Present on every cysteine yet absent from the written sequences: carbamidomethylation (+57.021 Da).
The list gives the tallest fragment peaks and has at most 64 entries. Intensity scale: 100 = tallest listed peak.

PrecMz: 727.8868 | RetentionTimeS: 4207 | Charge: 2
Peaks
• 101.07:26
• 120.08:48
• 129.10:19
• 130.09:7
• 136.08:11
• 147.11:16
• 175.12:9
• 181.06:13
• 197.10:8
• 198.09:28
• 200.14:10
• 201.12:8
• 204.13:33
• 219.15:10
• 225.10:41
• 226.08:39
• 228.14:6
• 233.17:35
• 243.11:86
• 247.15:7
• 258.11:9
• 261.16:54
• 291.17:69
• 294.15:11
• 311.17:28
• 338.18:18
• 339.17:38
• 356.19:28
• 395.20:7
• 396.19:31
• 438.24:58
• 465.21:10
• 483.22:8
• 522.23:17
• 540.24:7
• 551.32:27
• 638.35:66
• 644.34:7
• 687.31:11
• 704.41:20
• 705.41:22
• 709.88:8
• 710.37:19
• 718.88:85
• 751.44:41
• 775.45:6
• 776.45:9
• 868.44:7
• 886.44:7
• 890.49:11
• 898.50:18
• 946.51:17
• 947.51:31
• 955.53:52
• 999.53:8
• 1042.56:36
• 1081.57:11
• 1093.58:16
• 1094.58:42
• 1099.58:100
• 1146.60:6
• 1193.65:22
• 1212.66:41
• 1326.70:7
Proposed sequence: QNLGSGFLSLFSGK (confidence 99%)
PTMs: none
Theoretical neutral mass: 1453.7565 Da
Error: +1.7 ppm
Backbone bonds with an ion: 13 of 13
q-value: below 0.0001
Source protein: Signal recognition particle receptor FtsY (ftsY, A0A6L9JNB7)
Location: 135-148
Measured neutral mass: 1453.759 Da
Order taken from the database: none
Assigned peaks: 147.11 (y1+), 204.13 (y2+), 291.17 (y3+), 438.24 (y4+), 551.32 (y5+), 638.35 (y6+), 751.44 (y7+), 898.50 (y8+), 955.53 (y9+), 1042.56 (y10+), 1099.58 (y11+), 1212.66 (y12+), 1326.70 (y13+), 243.11 (b2+), 356.19 (b3+), 129.10 (y1-H2O+), 130.09 (y1-NH3+), 1081.57 (y11-H2O+), 225.10 (b2-H2O+), 226.08 (b2-NH3+), 338.18 (b3-H2O+), 339.17 (b3-NH3+), 395.20 (b4-H2O+), 396.19 (b4-NH3+), 483.22 (b5-NH3+), 540.24 (b6-NH3+), 687.31 (b7-NH3+), 886.44 (b9-H2O+), 999.53 (b10-H2O+), 1146.60 (b11-H2O+), 101.07 (a1+), 718.88 (precursor-H2O++), 200.14 (int NL-CO), 201.12 (int LS), 228.14 (int NL), 233.17 (int FL-CO), 261.16 (int FL), 120.08 (imm F)

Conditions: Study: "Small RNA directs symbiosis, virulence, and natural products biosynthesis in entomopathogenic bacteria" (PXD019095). The sample derives from Photorhabdus laumondii. Digestion of the proteins employed trypsin. Source instrument: Q Exactive.